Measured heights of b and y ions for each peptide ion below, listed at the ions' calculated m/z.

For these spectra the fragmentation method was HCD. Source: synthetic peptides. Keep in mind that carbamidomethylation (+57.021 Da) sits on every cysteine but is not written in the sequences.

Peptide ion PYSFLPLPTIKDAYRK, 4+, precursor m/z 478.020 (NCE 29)
> 147.113   1 [y1]
> 261.123   2 [b2]
> 348.155   5 [b3]
> 364.545   11 [y9^3+]
> 434.591   9 [y11^3+]
> 447.264   2 [y7^2+]
> 495.224   14 [b4]
> 497.788   4 [y8^2+]
> 537.314   12 [y4]
> 546.314   100 [y9^2+]
> 602.856   6 [y10^2+]
> 608.308   32 [b5]
> 651.382   27 [y11^2+]
> 705.361   4 [b6]
> 780.436   4 [y6]
> 781.459   2 [y13^2+]
> 893.520   2 [y7]
> 994.568   1 [y8]
> 1091.621   2 [y9]

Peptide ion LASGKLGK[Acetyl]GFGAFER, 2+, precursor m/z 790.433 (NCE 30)
> 175.119   15 [y1]
> 185.128   13 [b2]
> 272.160   2 [b3]
> 304.162   3 [y2]
> 329.182   6 [b4]
> 451.230   7 [y3]
> 457.277   22 [b5]
> 522.267   3 [y4]
> 570.361   31 [b6]
> 579.289   19 [y5]
> 626.346   19 [y11^2+]
> 627.382   5 [b7]
> 654.857   23 [y12^2+]
> 698.373   51 [y13^2+]
> 726.357   10 [y6]
> 733.891   23 [y14^2+]
> 783.378   57 [y7]
> 797.488   13 [b8]
> 854.509   2 [b9]
> 953.484   17 [y8]
> 1001.578   2 [b10]
> 1010.505   100 [y9]
> 1058.599   2 [b11]
> 1123.589   69 [y10]
> 1129.636   2 [b12]
> 1308.706   7 [y12]
> 1395.738   8 [y13]
> 1405.747   2 [b14]

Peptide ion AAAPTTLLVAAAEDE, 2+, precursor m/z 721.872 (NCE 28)
> 143.081   21 [b2]
> 148.060   37 [y1]
> 214.119   20 [b3]
> 263.087   100 [y2]
> 392.130   21 [y3]
> 412.219   3 [b5]
> 463.167   36 [y4]
> 513.267   7 [b6]
> 534.204   23 [y5]
> 605.241   51 [y6]
> 626.351   25 [b7]
> 704.310   24 [y7]
> 739.435   34 [b8]
> 817.394   15 [y8]
> 838.503   45 [b9]
> 909.540   29 [b10]
> 930.478   2 [y9]
> 980.578   18 [b11]
> 1051.615   9 [b12]
> 1180.657   2 [b13]
> 1229.626   4 [y12]

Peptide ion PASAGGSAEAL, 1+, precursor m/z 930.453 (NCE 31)
> 256.129   38 [b3]
> 327.166   42 [b4]
> 441.209   21 [b6]
> 528.241   35 [b7]
> 599.278   34 [b8]
> 604.294   15 [y7]
> 728.321   100 [b9]
> 799.358   83 [b10]

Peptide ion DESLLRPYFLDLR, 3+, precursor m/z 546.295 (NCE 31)
> 175.119   6 [y1]
> 245.077   33 [b2]
> 288.203   100 [y2]
> 332.109   8 [b3]
> 403.230   6 [y3]
> 462.253   2 [y7^2+]
> 516.314   5 [y4]
> 540.303   9 [y8^2+]
> 596.846   28 [y9^2+]
> 653.388   19 [y10^2+]
> 663.382   5 [y5]
> 696.904   90 [y11^2+]
> 714.378   2 [b6]
> 761.425   1 [y12^2+]
> 826.446   1 [y6]
> 923.499   10 [y7]
> 974.494   1 [b8]

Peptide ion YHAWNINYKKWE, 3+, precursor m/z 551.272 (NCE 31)
> 148.060   47 [y1]
> 301.130   100 [b2]
> 334.140   13 [y2]
> 336.648   5 [b5^2+]
> 372.167   34 [b3]
> 377.200   7 [y5^2+]
> 434.222   8 [y6^2+]
> 462.235   19 [y3]
> 490.764   6 [y7^2+]
> 547.785   11 [y8^2+]
> 558.246   5 [b4]
> 590.330   18 [y4]
> 640.825   22 [y9^2+]
> 659.838   5 [b10^2+]
> 672.289   41 [b5]
> 676.343   80 [y10^2+]
> 744.873   15 [y11^2+]
> 753.393   26 [y5]
> 785.373   13 [b6]
> 867.436   19 [y6]
> 899.416   7 [b7]
> 980.520   5 [y7]
> 1094.563   5 [y8]

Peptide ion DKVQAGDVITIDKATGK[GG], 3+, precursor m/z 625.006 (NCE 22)
> 244.129   15 [b2]
> 261.156   20 [y1]
> 300.161   1 [b6^2+]
> 309.682   2 [y5^2+]
> 318.177   29 [y2]
> 343.198   8 [b3]
> 357.674   4 [b7^2+]
> 367.196   2 [y6^2+]
> 407.209   15 [b8^2+]
> 419.225   14 [y3]
> 423.738   15 [y7^2+]
> 463.751   14 [b9^2+]
> 471.256   6 [b4]
> 474.261   49 [y8^2+]
> 490.262   9 [y4]
> 514.275   34 [b10^2+]
> 530.803   15 [y9^2+]
> 542.293   7 [b5]
> 570.817   2 [b11^2+]
> 580.338   4 [y10^2+]
> 599.315   1 [b6]
> 618.357   14 [y5]
> 628.330   4 [b12^2+]
> 666.362   6 [y12^2+]
> 692.378   2 [b13^2+]
> 701.880   7 [y13^2+]
> 714.342   31 [b7]
> 727.896   16 [b14^2+]
> 733.384   72 [y6]
> 765.910   17 [y14^2+]
> 778.420   30 [b15^2+]
> 806.931   16 [b16^2+]
> 813.410   100 [b8]
> 815.444   42 [y15^2+]
> 846.468   52 [y7]
> 926.494   47 [b9]
> 947.516   96 [y8]
> 1027.542   19 [b10]
> 1060.600   10 [y9]
> 1140.626   3 [b11]
> 1255.653   3 [b12]